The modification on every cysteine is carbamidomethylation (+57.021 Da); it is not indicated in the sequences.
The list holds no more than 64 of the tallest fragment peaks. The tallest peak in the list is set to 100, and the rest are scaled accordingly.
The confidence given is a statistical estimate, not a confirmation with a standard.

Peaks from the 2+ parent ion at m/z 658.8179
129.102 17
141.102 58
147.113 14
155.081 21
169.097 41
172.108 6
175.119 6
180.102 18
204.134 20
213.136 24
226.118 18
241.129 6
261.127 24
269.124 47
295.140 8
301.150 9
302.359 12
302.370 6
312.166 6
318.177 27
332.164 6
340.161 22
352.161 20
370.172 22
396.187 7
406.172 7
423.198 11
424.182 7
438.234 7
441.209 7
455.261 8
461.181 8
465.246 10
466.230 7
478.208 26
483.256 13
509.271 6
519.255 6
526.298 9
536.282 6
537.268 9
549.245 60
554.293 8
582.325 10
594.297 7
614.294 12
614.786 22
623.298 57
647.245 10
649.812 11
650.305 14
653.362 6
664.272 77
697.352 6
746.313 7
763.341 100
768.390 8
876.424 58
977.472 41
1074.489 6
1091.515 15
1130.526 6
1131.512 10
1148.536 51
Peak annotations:
129.102	y1-18
141.102	a2
147.113	y1
155.081	internal PG
169.097	b2
204.134	y2
226.118	b3
269.124	internal PGN
301.150	y3-17
312.166	a4
318.177	y3
340.161	b4
370.172	internal PGNT
423.198	b5-18
424.182	b5-17
441.209	b5
461.181	y4-17
478.208	y4
483.256	internal PGNTL
526.298	a6
536.282	b6-18
537.268	b6-17
549.245	y5
554.293	b6
582.325	internal PGNTLV
614.294	y12-18^2+
614.786	y12-17^2+
623.298	y12^2+
647.245	y6-17
649.812	prec-18^2+
650.305	prec-17^2+
653.362	b7
664.272	y6
746.313	y7-17
763.341	y7
768.390	b8
876.424	y8
977.472	y9
1074.489	y10-17
1091.515	y10
1130.526	y11-18
1131.512	y11-17
1148.536	y11
Peptide candidates:
- APGNTLVDACNGK - almost certain, 99%
PTMs: only the fixed ones
Formula: C53H89N17O20S
Theoretical neutral mass: 1315.6190 Da
Precursor error: +1.7 ppm
Matched intensity: 83%
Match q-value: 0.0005
Organism: Legionella pneumophila
Precursor neutral mass: 1315.621 Da

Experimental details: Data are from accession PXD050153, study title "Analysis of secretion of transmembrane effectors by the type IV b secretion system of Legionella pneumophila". The material is from Legionella pneumophila. Digested with trypsin. Fragmentation was carried out by HCD, with Q Exactive as the instrument.